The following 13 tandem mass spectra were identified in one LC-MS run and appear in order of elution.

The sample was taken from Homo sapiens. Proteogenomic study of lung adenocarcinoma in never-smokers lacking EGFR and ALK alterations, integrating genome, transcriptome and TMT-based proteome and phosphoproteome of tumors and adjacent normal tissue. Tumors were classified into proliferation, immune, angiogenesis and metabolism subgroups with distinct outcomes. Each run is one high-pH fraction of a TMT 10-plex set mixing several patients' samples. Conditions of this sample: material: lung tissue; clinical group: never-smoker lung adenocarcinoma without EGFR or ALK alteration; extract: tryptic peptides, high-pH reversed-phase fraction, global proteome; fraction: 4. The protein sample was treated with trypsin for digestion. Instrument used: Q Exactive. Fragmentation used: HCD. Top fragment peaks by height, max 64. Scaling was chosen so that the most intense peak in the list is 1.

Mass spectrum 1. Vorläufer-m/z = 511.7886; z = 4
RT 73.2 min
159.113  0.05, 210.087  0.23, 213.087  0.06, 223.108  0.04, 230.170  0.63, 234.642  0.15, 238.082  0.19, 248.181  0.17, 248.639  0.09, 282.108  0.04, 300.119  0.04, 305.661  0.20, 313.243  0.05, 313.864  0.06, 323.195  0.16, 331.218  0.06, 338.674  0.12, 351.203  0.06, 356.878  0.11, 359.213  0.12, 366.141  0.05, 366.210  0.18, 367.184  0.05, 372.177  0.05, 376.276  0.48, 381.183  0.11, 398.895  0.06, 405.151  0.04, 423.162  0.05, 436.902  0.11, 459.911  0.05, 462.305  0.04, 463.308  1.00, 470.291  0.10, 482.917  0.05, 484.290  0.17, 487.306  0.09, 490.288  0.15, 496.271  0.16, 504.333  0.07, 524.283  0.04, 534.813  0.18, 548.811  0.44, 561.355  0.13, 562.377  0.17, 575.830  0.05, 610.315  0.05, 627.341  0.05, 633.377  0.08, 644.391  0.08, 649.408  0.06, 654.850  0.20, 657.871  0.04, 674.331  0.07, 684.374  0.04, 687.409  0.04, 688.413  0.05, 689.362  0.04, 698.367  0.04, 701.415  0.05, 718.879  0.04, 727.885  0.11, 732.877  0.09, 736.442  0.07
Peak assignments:
376.276 y1 +K[TMT6plex]
463.308 y2 +S
562.377 y3 +V
649.408 y4 +S
736.442 y5 +S
359.213 b1 +[TMT6plex]-E
496.271 b2 +H
248.639 b2++
610.315 b3 +N
305.661 b3++
484.290 b4++ +K[TMT6plex]
323.195 b4+++
548.811 b5++ +E
366.210 b5+++
654.850 b7++ +PD
436.902 b7+++
698.367 b8++ +S
689.362 b8-H2O++
732.877 b9-H2O++
331.218 a1
213.087 internal PD
282.108 internal PDS-H2O
300.119 internal PDS
487.306 internal K[TMT6plex]E
230.170 intact tag
Candidate: [TMT6plex]-EHNK[TMT6plex]EPDSSVSK[TMT6plex] (firm, 99%)

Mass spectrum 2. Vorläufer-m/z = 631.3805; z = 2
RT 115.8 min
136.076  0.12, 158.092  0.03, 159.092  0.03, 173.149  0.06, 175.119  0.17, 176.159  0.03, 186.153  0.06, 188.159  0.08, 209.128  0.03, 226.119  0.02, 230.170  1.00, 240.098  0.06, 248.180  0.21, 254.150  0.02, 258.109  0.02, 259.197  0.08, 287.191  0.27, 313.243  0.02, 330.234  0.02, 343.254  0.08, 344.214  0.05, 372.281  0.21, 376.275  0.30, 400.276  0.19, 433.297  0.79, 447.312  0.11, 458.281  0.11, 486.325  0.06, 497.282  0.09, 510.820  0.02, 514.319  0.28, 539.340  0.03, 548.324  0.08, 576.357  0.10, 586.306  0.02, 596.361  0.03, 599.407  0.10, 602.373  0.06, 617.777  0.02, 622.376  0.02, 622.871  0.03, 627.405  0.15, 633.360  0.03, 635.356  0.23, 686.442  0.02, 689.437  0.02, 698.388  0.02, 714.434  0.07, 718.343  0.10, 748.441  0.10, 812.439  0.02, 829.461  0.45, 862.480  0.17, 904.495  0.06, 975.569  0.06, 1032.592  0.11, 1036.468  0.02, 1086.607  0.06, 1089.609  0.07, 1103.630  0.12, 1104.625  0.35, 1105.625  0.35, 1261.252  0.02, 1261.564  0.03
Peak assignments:
376.275 y1 +K[TMT6plex]
433.297 y2 +G
548.324 y3 +D
635.356 y4 +S
748.441 y5 +L
862.480 y6 +N
975.569 y7 +I
287.191 b1 +[TMT6plex]-G
400.276 b2 +I
514.319 b3 +N
627.405 b4 +L
714.434 b5 +S
829.461 b6 +D
812.439 b6-NH3
259.197 a1
372.281 a2
486.325 a3
599.407 a4
686.442 a5
622.376 precursor-H2O++
622.871 precursor-NH3++
230.170 intact tag
Candidate: [TMT6plex]-GINLSDGK[TMT6plex] (firm, 99%)

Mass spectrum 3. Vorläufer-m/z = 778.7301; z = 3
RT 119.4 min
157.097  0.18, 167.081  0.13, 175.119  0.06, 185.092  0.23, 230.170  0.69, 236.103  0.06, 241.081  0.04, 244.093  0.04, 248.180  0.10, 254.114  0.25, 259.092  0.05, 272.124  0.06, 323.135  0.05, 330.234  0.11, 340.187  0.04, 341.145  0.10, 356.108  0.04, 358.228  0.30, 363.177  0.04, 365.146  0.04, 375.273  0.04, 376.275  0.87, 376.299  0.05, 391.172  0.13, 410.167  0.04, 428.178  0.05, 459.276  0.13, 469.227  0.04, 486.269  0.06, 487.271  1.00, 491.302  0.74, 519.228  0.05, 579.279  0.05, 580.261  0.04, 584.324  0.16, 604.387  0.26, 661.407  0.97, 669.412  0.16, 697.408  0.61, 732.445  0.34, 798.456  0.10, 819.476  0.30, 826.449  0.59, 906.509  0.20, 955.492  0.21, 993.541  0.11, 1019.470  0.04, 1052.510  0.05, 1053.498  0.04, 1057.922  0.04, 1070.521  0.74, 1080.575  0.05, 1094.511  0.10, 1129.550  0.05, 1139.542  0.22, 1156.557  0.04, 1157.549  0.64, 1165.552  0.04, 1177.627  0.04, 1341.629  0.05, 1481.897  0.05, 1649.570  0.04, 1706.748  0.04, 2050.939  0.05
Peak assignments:
376.275 y1 +K[TMT6plex]
491.302 y2 +D
604.387 y3 +L
661.407 y4 +G
732.445 y5 +A
819.476 y6 +S
906.509 y7 +S
993.541 y8 +S
1080.575 y9 +S
1177.627 y10 +P
358.228 b1 +[TMT6plex]-Q
487.271 b2 +E
584.324 b3 +P
697.408 b4 +L
826.449 b5 +E
955.492 b6 +E
1070.521 b7 +D
1157.549 b8 +S
1341.629 b10 +PS
1052.510 b7-H2O
1053.498 b7-NH3
1139.542 b8-H2O
330.234 a1
459.276 a2
669.412 a4
798.456 a5
1129.550 a8
157.097 internal SP-CO
167.081 internal SP-H2O
185.092 internal SP
241.081 internal EE-H2O
254.114 internal SPS-H2O
259.092 internal EE
272.124 internal SPS
340.187 internal EPL
469.227 internal EPLE
230.170 intact tag
Candidate: [TMT6plex]-QEPLEEDSPSSSSAGLDK[TMT6plex] (firm, 99%)

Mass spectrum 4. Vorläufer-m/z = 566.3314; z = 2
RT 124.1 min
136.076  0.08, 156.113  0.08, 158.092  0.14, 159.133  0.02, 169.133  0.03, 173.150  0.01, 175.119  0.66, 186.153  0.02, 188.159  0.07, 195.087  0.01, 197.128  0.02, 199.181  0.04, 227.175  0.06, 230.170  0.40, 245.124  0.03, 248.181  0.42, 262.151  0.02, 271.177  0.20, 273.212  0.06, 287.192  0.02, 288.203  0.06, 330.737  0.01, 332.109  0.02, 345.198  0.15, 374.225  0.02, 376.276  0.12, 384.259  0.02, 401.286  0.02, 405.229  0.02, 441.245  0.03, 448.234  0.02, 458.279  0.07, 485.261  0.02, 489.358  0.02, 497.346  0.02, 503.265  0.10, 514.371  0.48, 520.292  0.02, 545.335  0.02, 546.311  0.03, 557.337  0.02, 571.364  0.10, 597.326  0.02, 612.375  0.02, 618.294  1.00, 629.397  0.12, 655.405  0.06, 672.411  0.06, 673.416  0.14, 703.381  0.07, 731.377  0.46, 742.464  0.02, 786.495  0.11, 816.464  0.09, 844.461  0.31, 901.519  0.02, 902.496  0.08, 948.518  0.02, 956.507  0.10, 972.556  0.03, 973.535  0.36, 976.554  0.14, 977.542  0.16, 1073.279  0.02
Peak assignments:
175.119 y1 +R
288.203 y2 +L
401.286 y3 +L
514.371 y4 +L
629.397 y5 +D
287.192 b1 +[TMT6plex]-G
374.225 b2 +S
503.265 b3 +E
618.294 b4 +D
731.377 b5 +L
844.461 b6 +L
158.092 y1-NH3
271.177 y2-NH3
384.259 y3-NH3
497.346 y4-NH3
612.375 y5-NH3
703.381 a5
816.464 a6
199.181 internal LL-CO
227.175 internal LL
332.109 internal SED
230.170 intact tag
Candidate: [TMT6plex]-GSEDLLLR (good, 95%)

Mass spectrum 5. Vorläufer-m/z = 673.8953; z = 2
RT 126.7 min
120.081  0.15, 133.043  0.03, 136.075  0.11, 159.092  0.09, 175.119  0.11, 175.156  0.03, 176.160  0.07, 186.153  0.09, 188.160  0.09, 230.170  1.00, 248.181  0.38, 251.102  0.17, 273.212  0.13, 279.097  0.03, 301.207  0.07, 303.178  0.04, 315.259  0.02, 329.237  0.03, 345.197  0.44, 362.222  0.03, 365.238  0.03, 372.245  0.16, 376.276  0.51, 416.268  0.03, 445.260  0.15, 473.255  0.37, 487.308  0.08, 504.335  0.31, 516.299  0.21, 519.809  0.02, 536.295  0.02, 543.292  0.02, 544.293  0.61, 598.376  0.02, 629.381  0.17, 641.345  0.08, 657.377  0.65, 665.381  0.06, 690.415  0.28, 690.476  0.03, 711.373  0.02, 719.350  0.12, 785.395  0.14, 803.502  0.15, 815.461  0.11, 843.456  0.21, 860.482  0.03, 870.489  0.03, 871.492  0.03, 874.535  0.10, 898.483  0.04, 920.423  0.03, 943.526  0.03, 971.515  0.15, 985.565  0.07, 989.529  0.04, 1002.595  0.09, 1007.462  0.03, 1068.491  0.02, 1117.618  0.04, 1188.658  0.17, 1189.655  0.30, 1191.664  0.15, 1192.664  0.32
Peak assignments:
376.276 y1 +K[TMT6plex]
504.335 y2 +Q
690.415 y3 +W
803.502 y4 +L
874.535 y5 +A
1002.595 y6 +Q
345.197 b1 +[TMT6plex]-D
473.255 b2 +Q
544.293 b3 +A
657.377 b4 +L
843.456 b5 +W
971.515 b6 +Q
487.308 y2-NH3
985.565 y6-NH3
445.260 a2
516.299 a3
629.381 a4
815.461 a5
943.526 a6
665.381 precursor-NH3++
159.092 imm(W)
230.170 intact tag
Candidate: [TMT6plex]-DQALWQK[TMT6plex] (firm, 99%)

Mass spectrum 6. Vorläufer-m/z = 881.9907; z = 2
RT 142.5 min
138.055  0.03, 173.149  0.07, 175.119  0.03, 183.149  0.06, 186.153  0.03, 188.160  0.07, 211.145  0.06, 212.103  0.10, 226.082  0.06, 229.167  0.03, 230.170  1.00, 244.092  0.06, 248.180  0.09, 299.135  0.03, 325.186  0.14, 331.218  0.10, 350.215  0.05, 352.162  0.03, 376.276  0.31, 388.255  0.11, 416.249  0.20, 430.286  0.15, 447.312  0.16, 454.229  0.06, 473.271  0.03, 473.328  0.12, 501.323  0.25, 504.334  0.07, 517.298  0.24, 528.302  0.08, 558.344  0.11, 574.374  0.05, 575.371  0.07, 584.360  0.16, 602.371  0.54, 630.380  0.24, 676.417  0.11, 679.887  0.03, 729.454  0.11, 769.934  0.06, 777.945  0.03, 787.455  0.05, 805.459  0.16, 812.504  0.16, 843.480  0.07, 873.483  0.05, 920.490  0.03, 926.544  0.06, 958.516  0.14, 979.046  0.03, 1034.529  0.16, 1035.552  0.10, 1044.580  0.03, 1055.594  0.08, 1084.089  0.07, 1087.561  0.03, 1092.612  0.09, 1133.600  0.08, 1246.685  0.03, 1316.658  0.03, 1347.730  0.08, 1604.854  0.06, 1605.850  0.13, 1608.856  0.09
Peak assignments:
376.276 y1 +K[TMT6plex]
447.312 y2 +A
575.371 y3 +Q
676.417 y4 +T
805.459 y5 +E
920.490 y6 +D
1034.529 y7 +N
1133.600 y8 +V
1246.685 y9 +L
1347.730 y10 +T
416.249 b1 +[TMT6plex]-W
517.298 b2 +T
630.380 b3 +L
729.454 b4 +V
958.516 b6 +ND
1087.561 b7 +E
1316.658 b9 +TQ
430.286 y2-NH3
558.344 y3-NH3
787.455 y5-H2O
388.255 a1
873.483 precursor-NH3++
230.170 intact tag
Candidate: [TMT6plex]-WTLVNDETQAK[TMT6plex] (firm, 99%)

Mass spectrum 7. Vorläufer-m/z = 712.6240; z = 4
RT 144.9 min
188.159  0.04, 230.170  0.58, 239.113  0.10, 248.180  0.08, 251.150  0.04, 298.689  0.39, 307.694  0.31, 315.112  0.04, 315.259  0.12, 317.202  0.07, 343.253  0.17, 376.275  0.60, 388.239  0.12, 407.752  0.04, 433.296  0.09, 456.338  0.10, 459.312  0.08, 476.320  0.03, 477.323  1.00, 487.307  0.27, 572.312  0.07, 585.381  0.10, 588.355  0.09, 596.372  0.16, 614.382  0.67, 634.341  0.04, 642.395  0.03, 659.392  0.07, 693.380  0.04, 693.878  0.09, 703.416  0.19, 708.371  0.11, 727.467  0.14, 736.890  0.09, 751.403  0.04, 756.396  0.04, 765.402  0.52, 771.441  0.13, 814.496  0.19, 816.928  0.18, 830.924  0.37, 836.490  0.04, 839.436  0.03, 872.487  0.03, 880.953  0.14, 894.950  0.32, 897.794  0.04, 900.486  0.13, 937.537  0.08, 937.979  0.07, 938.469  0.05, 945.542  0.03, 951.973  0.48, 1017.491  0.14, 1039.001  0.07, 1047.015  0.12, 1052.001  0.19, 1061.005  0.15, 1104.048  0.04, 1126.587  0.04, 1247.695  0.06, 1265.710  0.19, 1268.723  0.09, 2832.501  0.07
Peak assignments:
376.275 y1 +K[TMT6plex]
477.323 y2 +T
614.382 y3 +H
307.694 y3++
727.467 y4 +I
814.496 y5 +S
407.752 y5++
945.542 y6 +M
343.253 b1 +[TMT6plex]-L
456.338 b2 +L
585.381 b3 +E
642.395 b4 +G
771.441 b5 +E
900.486 b6 +E
572.312 b8++ +SR
693.380 b10++ +LE
736.890 b11++ +S
765.402 b12++ +G
830.924 b13++ +M
894.950 b14++ +Q
951.973 b15++ +N
1017.491 b16++ +M
1061.005 b17++ +S
459.312 y2-H2O
596.372 y3-H2O
298.689 y3-H2O++
1126.587 b8-NH3
756.396 b12-H2O++
1052.001 b17-H2O++
315.259 a1
872.487 a6
708.371 precursor-NH3++++
239.113 internal HT
251.150 internal IH
230.170 intact tag
Candidate: [TMT6plex]-LLEGEESRLESGMQNMSIHTK[TMT6plex] (firm, 99%)

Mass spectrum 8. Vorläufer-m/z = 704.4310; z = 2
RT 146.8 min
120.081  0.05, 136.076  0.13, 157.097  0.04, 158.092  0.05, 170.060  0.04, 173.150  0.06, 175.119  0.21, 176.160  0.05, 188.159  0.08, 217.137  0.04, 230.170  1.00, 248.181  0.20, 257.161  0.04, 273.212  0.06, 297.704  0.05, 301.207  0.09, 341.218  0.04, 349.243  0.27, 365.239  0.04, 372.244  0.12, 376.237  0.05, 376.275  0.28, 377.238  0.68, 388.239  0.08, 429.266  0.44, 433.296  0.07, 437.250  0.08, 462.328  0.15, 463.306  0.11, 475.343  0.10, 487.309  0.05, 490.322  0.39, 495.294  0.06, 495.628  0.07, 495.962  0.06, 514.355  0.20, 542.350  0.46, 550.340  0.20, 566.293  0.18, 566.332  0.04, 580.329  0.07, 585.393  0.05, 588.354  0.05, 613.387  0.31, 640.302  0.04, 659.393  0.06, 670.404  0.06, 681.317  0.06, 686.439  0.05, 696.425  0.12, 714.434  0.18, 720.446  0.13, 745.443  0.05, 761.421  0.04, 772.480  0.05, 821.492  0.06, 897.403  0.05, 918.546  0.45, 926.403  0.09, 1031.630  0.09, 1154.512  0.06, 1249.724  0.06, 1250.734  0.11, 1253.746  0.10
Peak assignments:
376.275 y1 +K[TMT6plex]
463.306 y2 +S
550.340 y3 +S
720.446 y5 +GI
821.492 y6 +T
918.546 y7 +P
1031.630 y8 +L
377.238 b1 +[TMT6plex]-F
490.322 b2 +L
745.443 b5 +PTG
349.243 a1
462.328 a2
120.081 imm(F)
230.170 intact tag
Candidate: [TMT6plex]-FLPTGISSK[TMT6plex] (firm, 99%)

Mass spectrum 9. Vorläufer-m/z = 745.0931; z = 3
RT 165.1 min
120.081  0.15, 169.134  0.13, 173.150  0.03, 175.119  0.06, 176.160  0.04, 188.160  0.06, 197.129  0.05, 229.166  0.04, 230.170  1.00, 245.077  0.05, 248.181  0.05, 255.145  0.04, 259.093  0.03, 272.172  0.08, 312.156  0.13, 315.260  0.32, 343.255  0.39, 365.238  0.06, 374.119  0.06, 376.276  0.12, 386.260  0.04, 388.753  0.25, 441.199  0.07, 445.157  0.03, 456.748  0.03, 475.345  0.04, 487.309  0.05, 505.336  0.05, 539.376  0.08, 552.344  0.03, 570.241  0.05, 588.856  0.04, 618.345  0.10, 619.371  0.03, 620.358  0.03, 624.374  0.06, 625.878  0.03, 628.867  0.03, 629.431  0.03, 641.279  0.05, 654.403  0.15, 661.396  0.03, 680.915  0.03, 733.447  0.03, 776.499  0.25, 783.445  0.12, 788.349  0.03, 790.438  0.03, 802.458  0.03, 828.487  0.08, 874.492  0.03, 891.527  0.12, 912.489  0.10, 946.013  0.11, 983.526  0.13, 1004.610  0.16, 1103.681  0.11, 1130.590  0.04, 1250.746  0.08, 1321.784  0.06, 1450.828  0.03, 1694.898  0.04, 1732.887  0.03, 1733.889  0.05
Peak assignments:
175.119 y1 +R
272.172 y2 +P
629.431 y3 +K[TMT6plex]
776.499 y4 +F
388.753 y4++
891.527 y5 +D
1004.610 y6 +I
1103.681 y7 +V
552.344 y7++
1250.746 y8 +F
625.878 y8++
1321.784 y9 +A
661.396 y9++
1450.828 y10 +E
790.438 y11++ +E
1694.898 y12 +D
946.013 y14++ +PV
343.255 b1 +[TMT6plex]-I
539.376 b3 +PV
654.403 b4 +D
783.445 b5 +E
912.489 b6 +E
983.526 b7 +A
1130.590 b8 +F
255.145 y2-NH3
874.492 y5-NH3
315.260 a1
169.134 internal PV-CO
197.129 internal PV
245.077 internal DE
259.093 internal EE
312.156 internal PVD
374.119 internal DEE
441.199 internal PVDE
445.157 internal DEEA
505.336 internal FK[TMT6plex]
570.241 internal PVDEE
620.358 internal DFK[TMT6plex]
641.279 internal PVDEEA
733.447 internal IDFK[TMT6plex]
120.081 imm(F)
230.170 intact tag
Candidate: [TMT6plex]-IPVDEEAFVIDFK[TMT6plex]PR (firm, 99%)

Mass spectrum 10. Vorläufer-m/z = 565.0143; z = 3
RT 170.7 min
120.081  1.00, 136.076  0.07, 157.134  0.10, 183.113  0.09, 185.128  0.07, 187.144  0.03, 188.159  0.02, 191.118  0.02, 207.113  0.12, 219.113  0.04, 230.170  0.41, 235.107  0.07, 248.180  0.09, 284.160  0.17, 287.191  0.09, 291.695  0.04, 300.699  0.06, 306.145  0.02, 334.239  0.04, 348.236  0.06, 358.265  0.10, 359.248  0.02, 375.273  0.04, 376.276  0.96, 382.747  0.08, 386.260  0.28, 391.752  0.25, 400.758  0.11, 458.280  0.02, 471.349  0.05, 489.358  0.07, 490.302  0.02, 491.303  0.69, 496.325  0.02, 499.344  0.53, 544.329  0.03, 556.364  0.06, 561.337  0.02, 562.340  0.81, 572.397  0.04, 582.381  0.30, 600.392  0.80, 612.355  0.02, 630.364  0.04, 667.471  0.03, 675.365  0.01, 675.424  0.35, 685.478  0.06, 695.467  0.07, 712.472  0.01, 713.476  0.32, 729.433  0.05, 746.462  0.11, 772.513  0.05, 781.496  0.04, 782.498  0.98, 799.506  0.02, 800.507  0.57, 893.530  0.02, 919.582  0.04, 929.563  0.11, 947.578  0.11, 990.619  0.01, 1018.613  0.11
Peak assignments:
376.276 y1 +K[TMT6plex]
491.303 y2 +D
562.340 y3 +A
675.424 y4 +L
746.462 y5 +A
893.530 y6 +F
287.191 b1 +[TMT6plex]-G
386.260 b2 +V
499.344 b3 +L
600.392 b4 +T
713.476 b5 +L
800.507 b6 +S
947.578 b7 +F
1018.613 b8 +A
359.248 y1-NH3
544.329 y3-H2O
729.433 y5-NH3
582.381 b4-H2O
695.467 b5-H2O
782.498 b6-H2O
929.563 b7-H2O
358.265 a2
471.349 a3
572.397 a4
685.478 a5
772.513 a6
919.582 a7
990.619 a8
157.134 internal AL-CO
185.128 internal AL
191.118 internal FA-CO
207.113 internal SF-CO
219.113 internal FA
235.107 internal SF
306.145 internal SFA
120.081 imm(F)
230.170 intact tag
Candidate: [TMT6plex]-GVLTLSFALADK[TMT6plex] (firm, 99%)

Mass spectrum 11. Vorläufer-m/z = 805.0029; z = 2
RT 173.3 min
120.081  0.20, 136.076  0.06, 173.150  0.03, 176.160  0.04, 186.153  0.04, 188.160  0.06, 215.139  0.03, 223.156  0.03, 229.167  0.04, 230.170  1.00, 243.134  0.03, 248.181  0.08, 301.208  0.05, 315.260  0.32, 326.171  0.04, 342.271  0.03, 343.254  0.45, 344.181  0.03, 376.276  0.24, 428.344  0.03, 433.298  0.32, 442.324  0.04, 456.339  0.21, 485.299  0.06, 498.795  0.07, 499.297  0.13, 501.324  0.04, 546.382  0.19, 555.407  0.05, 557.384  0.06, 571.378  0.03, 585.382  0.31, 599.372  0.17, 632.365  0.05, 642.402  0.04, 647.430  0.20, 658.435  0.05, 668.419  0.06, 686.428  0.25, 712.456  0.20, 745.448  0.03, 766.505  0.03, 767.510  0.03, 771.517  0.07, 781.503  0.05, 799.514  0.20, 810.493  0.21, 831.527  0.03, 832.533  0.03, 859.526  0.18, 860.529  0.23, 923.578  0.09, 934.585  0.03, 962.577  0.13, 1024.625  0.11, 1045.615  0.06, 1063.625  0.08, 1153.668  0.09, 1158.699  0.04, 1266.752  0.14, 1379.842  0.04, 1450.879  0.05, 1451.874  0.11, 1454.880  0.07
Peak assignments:
376.276 y1 +K[TMT6plex]
433.298 y2 +G
546.382 y3 +L
647.430 y4 +T
810.493 y5 +Y
923.578 y6 +L
1024.625 y7 +T
1153.668 y8 +E
1266.752 y9 +L
343.254 b1 +[TMT6plex]-I
456.339 b2 +L
585.382 b3 +E
686.428 b4 +T
799.514 b5 +L
962.577 b6 +Y
1063.625 b7 +T
668.419 b4-H2O
781.503 b5-H2O
1045.615 b7-H2O
1158.699 b8-H2O
315.260 a1
428.344 a2
557.384 a3
658.435 a4
771.517 a5
934.585 a6
215.139 internal TL
243.134 internal LE
326.171 internal LET-H2O
344.181 internal LET
136.076 imm(Y)
230.170 intact tag
Candidate: [TMT6plex]-ILETLYTLGK[TMT6plex] (firm, 99%)

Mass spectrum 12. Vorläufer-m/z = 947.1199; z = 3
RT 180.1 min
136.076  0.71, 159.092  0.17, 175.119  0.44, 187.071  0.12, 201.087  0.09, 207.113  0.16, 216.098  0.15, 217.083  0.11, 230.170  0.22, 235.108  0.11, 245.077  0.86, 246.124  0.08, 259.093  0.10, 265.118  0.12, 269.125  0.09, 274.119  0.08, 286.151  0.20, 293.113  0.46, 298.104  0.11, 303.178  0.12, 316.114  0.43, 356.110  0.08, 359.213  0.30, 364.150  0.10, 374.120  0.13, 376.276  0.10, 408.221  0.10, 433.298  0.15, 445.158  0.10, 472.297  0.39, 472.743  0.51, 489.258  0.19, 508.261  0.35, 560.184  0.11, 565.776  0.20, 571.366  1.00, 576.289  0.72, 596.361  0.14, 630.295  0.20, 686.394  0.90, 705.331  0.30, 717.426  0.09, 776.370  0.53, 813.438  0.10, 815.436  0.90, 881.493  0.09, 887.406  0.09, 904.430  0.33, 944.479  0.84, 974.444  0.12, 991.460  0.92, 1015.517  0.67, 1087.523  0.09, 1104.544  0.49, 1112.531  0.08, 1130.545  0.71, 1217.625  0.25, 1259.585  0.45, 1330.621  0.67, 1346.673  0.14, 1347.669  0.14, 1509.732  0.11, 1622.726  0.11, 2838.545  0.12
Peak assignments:
175.119 y1 +R
303.178 y2 +Q
489.258 y3 +W
576.289 y4 +S
705.331 y5 +E
776.370 y6 +A
904.430 y7 +Q
991.460 y8 +S
1104.544 y9 +L
1217.625 y10 +L
1346.673 y11 +E
1509.732 y12 +Y
359.213 b1 +[TMT6plex]-E
472.297 b2 +L
571.366 b3 +V
686.394 b4 +D
815.436 b5 +E
944.479 b6 +E
1015.517 b7 +A
1130.545 b8 +D
1259.585 b9 +E
1330.621 b10 +A
1622.726 b12 +YE
286.151 y2-NH3
887.406 y7-NH3
1087.523 y9-NH3
1112.531 b8-H2O
187.071 internal AD
201.087 internal EA
207.113 internal AY-CO
216.098 internal SQ
217.083 internal ES
235.108 internal AY
245.077 internal DE
246.124 internal SW-CO
259.093 internal EE
265.118 internal YE-CO
274.119 internal SW
293.113 internal YE
298.104 internal EAD-H2O
316.114 internal EAD
356.110 internal DEE-H2O
364.150 internal EAY
374.120 internal DEE
445.158 internal DEEA
136.076 imm(Y)
159.092 imm(W)
230.170 intact tag
1347.669 y11 isotope
Candidate: [TMT6plex]-ELVDEEADEAYELLSQAESWQR (firm, 99%)

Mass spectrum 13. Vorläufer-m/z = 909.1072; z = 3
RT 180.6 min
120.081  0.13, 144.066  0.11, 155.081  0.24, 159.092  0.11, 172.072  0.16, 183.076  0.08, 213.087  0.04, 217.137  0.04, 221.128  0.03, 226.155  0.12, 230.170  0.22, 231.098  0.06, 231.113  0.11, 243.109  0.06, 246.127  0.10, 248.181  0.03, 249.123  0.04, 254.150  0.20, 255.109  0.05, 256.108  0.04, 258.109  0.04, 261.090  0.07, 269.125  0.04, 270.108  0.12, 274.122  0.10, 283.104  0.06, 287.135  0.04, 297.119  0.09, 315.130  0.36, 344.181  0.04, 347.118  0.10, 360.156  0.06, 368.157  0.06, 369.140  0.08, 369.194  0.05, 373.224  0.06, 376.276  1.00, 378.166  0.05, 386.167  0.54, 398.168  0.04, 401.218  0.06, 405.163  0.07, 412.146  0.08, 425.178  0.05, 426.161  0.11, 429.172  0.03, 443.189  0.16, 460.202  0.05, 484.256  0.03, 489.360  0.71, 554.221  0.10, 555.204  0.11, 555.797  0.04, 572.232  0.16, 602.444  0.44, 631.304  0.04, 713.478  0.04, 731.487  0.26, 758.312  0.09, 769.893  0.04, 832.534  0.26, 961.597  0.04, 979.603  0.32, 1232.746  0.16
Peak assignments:
376.276 y1 +K[TMT6plex]
489.360 y2 +I
602.444 y3 +L
731.487 y4 +E
832.534 y5 +T
979.603 y6 +F
1232.746 y9 +PGV
144.066 b1 +[Acetyl]-T
315.130 b3 +GN
386.167 b4 +A
443.189 b5 +G
572.232 b6 +E
758.312 b7 +W
713.478 y4-H2O
961.597 y6-H2O
183.076 b2-H2O
297.119 b3-H2O
368.157 b4-H2O
369.140 b4-NH3
425.178 b5-H2O
426.161 b5-NH3
554.221 b6-H2O
555.204 b6-NH3
287.135 a3
155.081 internal PG
172.072 internal GN
213.087 internal DP
221.128 internal FT-CO
231.098 internal TE
231.113 internal FT-H2O
243.109 internal GNA
246.127 internal C[Carbamidomethyl]L-CO
249.123 internal FT
254.150 internal PGV
258.109 internal AGE
261.090 internal ME
270.108 internal DPG
274.122 internal C[Carbamidomethyl]L
344.181 internal TEL
347.118 internal WC[Carbamidomethyl]
360.156 internal FTE-H2O
378.166 internal FTE
401.218 internal PGVF
405.163 internal C[Carbamidomethyl]LM
460.202 internal WC[Carbamidomethyl]L
120.081 imm(F)
159.092 imm(W)
230.170 intact tag
Candidate: [Acetyl]-TGNAGEWC[Carbamidomethyl]LMESDPGVFTELIK[TMT6plex] (firm, 99%)